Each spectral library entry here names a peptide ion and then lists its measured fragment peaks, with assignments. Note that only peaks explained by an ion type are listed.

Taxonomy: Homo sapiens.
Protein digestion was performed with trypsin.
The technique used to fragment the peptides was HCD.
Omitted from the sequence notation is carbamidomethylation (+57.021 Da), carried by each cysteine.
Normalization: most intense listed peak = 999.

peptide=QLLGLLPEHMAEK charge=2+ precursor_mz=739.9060
* 129.103: 98 y1-H2O
* 214.156: 526 a2
* 224.140: 159 b2-H2O
* 242.151: 378 b2
* 284.198: 122 int LLG
* 337.224: 69 b3-H2O
* 338.208: 208 b3-NH3
* 347.197: 65 y3
* 355.235: 195 b3
* 395.230: 418 b4-NH3
* 412.257: 100 b4
* 478.235: 85 y4
* 495.204: 62 int PEHM
* 507.330: 66 b5-H2O
* 508.314: 133 b5-NH3
* 525.341: 70 b5
* 566.242: 65 int PEHMA
* 615.294: 158 y5
* 620.414: 68 b6-H2O
* 695.283: 109 int PEHMAE
* 730.902: 267 precursor-H2O++
* 841.389: 999 y7
* 954.473: 331 y8
* 1067.562: 76 y9
* 1124.579: 419 y10
* 1237.665: 333 y11
Confidence: near certain

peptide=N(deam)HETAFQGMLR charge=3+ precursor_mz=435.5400
* 110.072: 43 imm(H)
* 120.082: 906 imm(F)
* 158.093: 49 y1-NH3
* 175.120: 270 y1
* 225.099: 96 a2
* 253.094: 60 b2
* 267.110: 42 int HE
* 271.177: 94 y2-NH3
* 276.135: 38 int FQ
* 288.204: 148 y2
* 382.137: 90 b3
* 419.246: 95 y3
* 459.240: 34 y4-NH3
* 465.174: 125 b4-H2O
* 476.267: 999 y4
* 483.185: 120 b4
* 526.228: 47 a5
* 536.212: 398 b5-H2O
* 554.223: 441 b5
* 587.297: 435 y5-NH3
* 604.327: 325 y5
* 683.275: 66 b6-H2O
* 701.291: 127 b6
Confidence: near certain

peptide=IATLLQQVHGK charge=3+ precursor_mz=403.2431
* 101.072: 188 imm(Q)
* 110.072: 116 imm(H)
* 129.103: 128 y1-H2O
* 145.097: 103 int AT-CO
* 157.134: 794 a2
* 173.092: 136 int AT
* 185.129: 452 b2
* 186.124: 65 y2-H2O
* 187.144: 999 int TL-CO
* 199.181: 156 int LL-CO
* 204.135: 361 y2
* 215.139: 454 int TL
* 227.175: 64 int LL
* 242.150: 98 int LQ
* 268.166: 432 b3-H2O
* 286.176: 181 b3
* 340.179: 65 y6-NH3++
* 341.193: 486 y3
* 381.250: 86 b4-H2O
* 399.260: 93 b4
* 405.235: 348 y7++
* 440.262: 209 y4
* 461.777: 195 y8++
* 512.301: 252 y9++
* 538.815: 221 y10-H2O++
* 547.820: 225 y10++
* 551.294: 143 y5-NH3
* 568.321: 388 y5
* 679.351: 365 y6-NH3
* 696.380: 610 y6
* 809.464: 901 y7
* 922.548: 160 y8
Confidence: near certain